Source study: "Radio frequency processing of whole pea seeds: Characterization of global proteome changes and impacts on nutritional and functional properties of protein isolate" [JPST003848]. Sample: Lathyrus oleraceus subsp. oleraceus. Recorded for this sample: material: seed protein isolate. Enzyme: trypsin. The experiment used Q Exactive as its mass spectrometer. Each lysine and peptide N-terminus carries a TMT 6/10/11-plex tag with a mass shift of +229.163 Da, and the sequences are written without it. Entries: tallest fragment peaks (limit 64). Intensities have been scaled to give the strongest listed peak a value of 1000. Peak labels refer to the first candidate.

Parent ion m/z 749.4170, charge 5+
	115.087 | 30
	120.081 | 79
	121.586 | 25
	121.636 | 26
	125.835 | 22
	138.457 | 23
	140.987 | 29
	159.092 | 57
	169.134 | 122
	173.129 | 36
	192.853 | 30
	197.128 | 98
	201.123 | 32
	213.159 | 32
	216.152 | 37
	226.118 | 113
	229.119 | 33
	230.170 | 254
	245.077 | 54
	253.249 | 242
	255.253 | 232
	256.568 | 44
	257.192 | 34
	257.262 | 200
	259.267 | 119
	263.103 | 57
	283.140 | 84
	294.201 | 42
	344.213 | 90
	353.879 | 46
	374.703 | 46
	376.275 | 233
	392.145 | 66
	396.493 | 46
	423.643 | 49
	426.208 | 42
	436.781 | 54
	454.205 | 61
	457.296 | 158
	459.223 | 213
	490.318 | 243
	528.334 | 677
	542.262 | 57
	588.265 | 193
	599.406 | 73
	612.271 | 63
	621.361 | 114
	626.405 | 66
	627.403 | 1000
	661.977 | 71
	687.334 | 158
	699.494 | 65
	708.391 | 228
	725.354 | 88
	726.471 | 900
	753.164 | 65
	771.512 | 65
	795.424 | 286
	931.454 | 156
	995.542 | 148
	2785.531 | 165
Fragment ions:
120.081 immonium F
169.134 int VP-28
173.129 int SL-28
197.128 int VP
201.123 int SL
213.159 int LV
226.118 int PQ
229.119 int EV
230.170 intact tag
245.077 int DE
263.103 int FD
283.140 int PQG
344.213 b1
376.275 y1
392.145 int FDE
454.205 int PQGGN
457.296 b2
459.223 int PVFD
490.318 y2
528.334 b3
588.265 int PVFDE
599.406 a4
621.361 y3
627.403 b4
687.334 int PVFDEV
708.391 y4
726.471 b5
795.424 y5
995.542 y7
Peptide call: NLAVVPQGGNTGLVGGSVPVFDEVIVSLSSMNK
Confidence: 90%
Also possible: none close
Molecular formula: C160[13C]8H278N40[15N]2O51S
Theoretical neutral mass: 3742.0381 Da
Precursor error: +2.8 ppm
Backbone bonds with an ion: 11 of 32
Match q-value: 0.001
Taxon: Pisum sativum
Observed mass: 3742.049 Da